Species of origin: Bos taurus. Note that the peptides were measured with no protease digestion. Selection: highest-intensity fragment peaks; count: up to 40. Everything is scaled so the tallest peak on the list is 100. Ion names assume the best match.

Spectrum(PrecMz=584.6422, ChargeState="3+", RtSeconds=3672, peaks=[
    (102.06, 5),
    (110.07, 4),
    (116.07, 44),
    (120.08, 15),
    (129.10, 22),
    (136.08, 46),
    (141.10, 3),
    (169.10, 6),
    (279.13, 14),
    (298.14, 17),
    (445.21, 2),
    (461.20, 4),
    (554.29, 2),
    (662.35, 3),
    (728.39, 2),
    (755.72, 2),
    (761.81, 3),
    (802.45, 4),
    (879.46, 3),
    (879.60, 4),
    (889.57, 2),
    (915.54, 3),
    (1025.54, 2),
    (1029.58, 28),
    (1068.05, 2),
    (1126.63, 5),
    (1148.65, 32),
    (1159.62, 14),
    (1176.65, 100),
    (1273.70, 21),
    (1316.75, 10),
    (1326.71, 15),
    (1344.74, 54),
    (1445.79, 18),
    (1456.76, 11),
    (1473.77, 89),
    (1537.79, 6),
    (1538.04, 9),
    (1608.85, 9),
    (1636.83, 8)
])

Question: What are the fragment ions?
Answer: Imm-E = 102.06, y1 = 116.07, b3-H2O++ = 120.08, Imm-Y = 136.08, b2-NH3 = 169.10, y2 = 279.13, internal-PAE = 298.14, internal-FPAE = 445.21, y4-H2O = 461.20, b13-H2O++ = 728.39, b7 = 802.45, b8 = 915.54, b9 = 1029.58, a10 = 1148.65, b10-NH3 = 1159.62, b10 = 1176.65, b11 = 1273.70, a12 = 1316.75, b12-H2O = 1326.71, b12 = 1344.74, a13 = 1445.79, b13-NH3 = 1456.76, b13 = 1473.77, a14 = 1608.85, b14 = 1636.83

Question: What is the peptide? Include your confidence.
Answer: KGAFRIEINFPAEYP, 99%

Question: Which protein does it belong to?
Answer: Ubiquitin-conjugating enzyme E2 L3 (UBE2L3, Q3MHP1), residues 48 to 62.